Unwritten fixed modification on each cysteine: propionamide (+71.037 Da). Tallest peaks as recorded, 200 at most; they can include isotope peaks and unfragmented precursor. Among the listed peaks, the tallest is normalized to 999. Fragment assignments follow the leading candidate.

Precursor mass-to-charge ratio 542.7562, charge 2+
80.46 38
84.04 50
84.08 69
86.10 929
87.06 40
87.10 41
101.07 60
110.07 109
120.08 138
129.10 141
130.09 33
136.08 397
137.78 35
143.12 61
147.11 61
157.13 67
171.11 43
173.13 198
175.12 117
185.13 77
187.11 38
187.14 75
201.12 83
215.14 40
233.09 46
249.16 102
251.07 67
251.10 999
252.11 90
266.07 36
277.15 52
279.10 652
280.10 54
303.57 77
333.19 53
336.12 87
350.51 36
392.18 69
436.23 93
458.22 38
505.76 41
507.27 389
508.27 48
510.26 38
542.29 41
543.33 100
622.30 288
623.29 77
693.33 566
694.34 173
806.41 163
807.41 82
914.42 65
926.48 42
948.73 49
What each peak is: 175.12 y1, 436.23 y4, 507.27 y5, 622.30 y6, 693.33 y7, 806.41 y8, 279.10 b2, 392.18 b3, 251.10 a2, 157.13 IA-CO internal, 185.13 IA internal, 249.16 YI-CO internal, 277.15 YI internal, 86.10 imm(L/I), 120.08 imm(F), 136.08 imm(Y), 87.10 imm(L/I) isotope, 252.11 a2 isotope, 280.10 b2 isotope, 508.27 y5 isotope, 694.34 y7 isotope, 807.41 y8 isotope
Possible identities:
  DYIADAGFGR (confident)
Mods: none; Chemical formula: C48H69N13O16; Monoisotopic mass: 1083.4985 Da; Intensity explained: 73%; Backbone bonds with an ion: 6 of 9; Taxon: Bos taurus; Observed mass: 1083.498 Da; Order not fixed by the main ion series: D1-Y2, G7-G9

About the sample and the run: Species of origin: Bos taurus. Recorded for this sample: strain: German Holstein; material: kidney cortex and medulla; medium: total mixed ration, 15% crude protein. Digestion enzyme: trypsin. The measurements were made on Q Exactive HF.